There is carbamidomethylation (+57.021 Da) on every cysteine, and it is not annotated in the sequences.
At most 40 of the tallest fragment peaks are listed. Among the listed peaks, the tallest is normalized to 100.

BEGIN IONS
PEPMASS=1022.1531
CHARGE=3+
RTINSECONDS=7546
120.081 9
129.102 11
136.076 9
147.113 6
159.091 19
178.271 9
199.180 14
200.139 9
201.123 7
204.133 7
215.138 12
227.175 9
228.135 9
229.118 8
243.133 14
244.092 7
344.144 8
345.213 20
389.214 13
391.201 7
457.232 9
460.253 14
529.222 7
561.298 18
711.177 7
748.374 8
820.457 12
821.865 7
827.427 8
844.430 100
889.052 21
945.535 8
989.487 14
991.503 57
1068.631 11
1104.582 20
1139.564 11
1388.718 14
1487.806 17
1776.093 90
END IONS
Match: IEESDM(+15.99)YLHPDLDTWVIFPWTAGQGK (fairly confident, 90%)
Modified residues: oxidation on M6; Formula: C141H202N32O43S; Theoretical neutral mass: 3063.4324 Da; Matched intensity: 51%; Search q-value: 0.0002; Observed mass: 3063.437 Da; Order not fixed by the main ion series: I1-E2, E3-V16, P19-W20, G23-Q24
Ion assignments:
120.081	imm(F)
129.102	y1-H2O
136.076	imm(Y)
147.113	y1
159.091	imm(W)
201.123	internal-DL-CO
204.133	y2
215.138	a2
229.118	internal-DL
243.133	b2
344.144	internal-DLD
389.214	y4
460.253	y5
561.298	y6
844.430	y8
991.503	y9
1104.582	y10

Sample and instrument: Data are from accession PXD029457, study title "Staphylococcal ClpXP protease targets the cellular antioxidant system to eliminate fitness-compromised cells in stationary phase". Sample origin: Staphylococcus aureus. The protease used was trypsin. The instrument used was Orbitrap Fusion Lumos.